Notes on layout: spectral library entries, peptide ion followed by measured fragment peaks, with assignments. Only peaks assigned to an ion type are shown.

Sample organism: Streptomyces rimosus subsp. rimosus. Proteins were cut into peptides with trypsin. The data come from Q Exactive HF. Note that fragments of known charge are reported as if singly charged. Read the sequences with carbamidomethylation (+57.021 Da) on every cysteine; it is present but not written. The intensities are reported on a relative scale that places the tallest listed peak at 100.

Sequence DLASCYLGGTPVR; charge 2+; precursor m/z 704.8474
133.04	20	imm. C(cam)
136.08	19	imm. Y
143.12	14	LG-CO internal
171.11	28	LG internal
175.12	50	y1
201.12	94	a2
229.12	82	b2
300.16	36	b3
371.24	24	y3
529.31	15	y5
586.33	100	y6
699.42	67	y7
862.48	59	y8
1022.51	48	y9
1109.55	73	y10
1180.58	39	y11
Certainty: confident

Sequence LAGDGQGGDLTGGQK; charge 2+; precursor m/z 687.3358
101.07	8	imm. Q
129.10	13	y1-H2O
130.09	6	y1-NH3
147.11	14	y1
157.13	48	a2
173.06	7	GD internal
185.13	43	b2
186.09	16	GQ internal
242.15	12	b3
244.09	8	AGD internal
301.11	9	DGQ internal
332.19	13	y3
357.18	9	b4
389.21	33	y4
490.26	26	y5
603.35	23	y6
718.37	11	y7
775.40	25	y8
832.42	100	y9
942.47	9	y10-H2O
943.45	12	y10-NH3
960.47	8	y10
1000.47	9	y11-NH3
1017.50	34	y11
1132.53	9	y12
1189.55	34	y13
Certainty: confident

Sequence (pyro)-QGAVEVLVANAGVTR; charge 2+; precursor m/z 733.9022
102.06	5	imm. E
143.12	9	AV-CO internal
171.11	7	AV internal
175.12	28	y1
201.12	15	VT internal
213.16	6	VL internal
229.12	25	VE internal
276.17	8	y2
300.16	6	AVE internal
311.17	73	a4
328.19	9	VEV internal
339.17	65	b4
432.26	11	y4
468.21	85	b5
503.30	7	y5
539.28	6	a6
567.28	48	b6
617.34	28	y6
680.36	9	b7
688.38	77	y7
787.44	85	y8
900.53	100	y9
999.60	41	y10
1128.64	20	y11
Certainty: confident